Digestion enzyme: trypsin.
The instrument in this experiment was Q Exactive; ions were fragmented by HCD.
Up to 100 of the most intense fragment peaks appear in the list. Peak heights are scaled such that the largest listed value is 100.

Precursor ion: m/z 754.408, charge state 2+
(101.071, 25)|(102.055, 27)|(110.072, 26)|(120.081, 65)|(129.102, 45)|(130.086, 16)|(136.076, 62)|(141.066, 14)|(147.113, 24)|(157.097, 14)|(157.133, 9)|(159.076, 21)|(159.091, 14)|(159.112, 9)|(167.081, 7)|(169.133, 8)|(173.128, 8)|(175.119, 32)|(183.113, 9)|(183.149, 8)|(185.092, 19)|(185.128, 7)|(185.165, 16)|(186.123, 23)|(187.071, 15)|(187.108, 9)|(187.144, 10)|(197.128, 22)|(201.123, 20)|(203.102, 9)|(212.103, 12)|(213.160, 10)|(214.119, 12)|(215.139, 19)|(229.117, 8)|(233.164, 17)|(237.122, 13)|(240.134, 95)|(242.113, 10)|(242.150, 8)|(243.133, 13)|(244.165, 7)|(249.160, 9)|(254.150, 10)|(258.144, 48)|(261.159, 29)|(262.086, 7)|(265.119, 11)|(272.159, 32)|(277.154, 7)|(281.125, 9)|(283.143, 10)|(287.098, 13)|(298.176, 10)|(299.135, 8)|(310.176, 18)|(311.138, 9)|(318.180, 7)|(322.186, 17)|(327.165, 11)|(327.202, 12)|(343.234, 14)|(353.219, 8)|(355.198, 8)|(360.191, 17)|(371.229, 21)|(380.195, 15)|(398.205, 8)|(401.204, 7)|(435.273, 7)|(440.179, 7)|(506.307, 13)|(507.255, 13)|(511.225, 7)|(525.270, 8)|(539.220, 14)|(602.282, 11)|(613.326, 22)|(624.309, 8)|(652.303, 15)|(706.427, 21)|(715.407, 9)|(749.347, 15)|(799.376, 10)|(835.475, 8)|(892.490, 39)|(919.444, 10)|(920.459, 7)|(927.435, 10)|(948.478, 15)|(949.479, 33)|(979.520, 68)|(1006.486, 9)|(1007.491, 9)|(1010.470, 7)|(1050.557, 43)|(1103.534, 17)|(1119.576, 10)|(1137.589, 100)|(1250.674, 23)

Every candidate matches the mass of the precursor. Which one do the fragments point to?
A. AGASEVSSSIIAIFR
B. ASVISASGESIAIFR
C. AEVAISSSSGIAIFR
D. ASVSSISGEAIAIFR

Choose B, ASVISASGESIAIFR. Ion matches (b and y): 5 for A, 14 for B, 4 for C and 7 for D.

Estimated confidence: near certain
Labelled peaks: 102.055 immonium E, 120.081 immonium F, 141.066 b2-H2O, 159.076 b2, 175.119 y1, 240.134 b3-H2O, 254.150 int. ISA-H2O, 258.144 b3, 272.159 int. ISA, 322.186 y2, 343.234 a4, 353.219 b4-H2O, 371.229 b4, 401.204 int. ESIA, 435.273 y3, 506.307 y4, 706.427 y6, 835.475 y7, 892.490 y8, 979.520 y9, 1050.557 y10, 1119.576 y11-H2O, 1137.589 y11, 1250.674 y12